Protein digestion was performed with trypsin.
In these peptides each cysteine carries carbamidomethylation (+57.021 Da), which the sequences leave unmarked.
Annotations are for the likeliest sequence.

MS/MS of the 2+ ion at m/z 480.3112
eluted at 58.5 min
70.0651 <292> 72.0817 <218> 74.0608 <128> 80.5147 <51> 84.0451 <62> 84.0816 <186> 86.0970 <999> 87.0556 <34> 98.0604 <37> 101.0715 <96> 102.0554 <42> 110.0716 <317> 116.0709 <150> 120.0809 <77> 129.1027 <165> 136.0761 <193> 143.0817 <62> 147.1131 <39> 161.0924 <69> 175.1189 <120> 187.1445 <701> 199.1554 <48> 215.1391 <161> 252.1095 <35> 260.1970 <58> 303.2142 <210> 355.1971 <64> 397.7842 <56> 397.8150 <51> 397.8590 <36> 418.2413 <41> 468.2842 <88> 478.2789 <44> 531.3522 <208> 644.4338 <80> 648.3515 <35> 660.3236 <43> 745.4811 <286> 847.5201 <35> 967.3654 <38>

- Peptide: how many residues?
  Residues: 9.

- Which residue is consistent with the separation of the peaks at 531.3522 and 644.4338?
  The difference is 113.0816, which corresponds to leucine or isoleucine (L/I), residue mass 113.0841.

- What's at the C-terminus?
  The residue is lysine (K).

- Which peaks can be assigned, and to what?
  74.06 = a1; 84.08 = imm K-17; 86.10 = imm L/I; 129.10 = y1-18; 147.11 = y1; 187.14 = a2; 215.14 = b2; 260.20 = y2; 531.35 = y5; 644.43 = y6; 745.48 = y7

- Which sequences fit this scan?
  TLTIASILK
Chance of being right: 99%

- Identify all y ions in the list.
  y1, y2, y5, y6 and y7.

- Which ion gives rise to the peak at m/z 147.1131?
  The peak at m/z 147.1131 is assigned to y1, which represents the last residue (K), charge 1+.

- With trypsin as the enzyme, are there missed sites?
  Missed cleavages: none.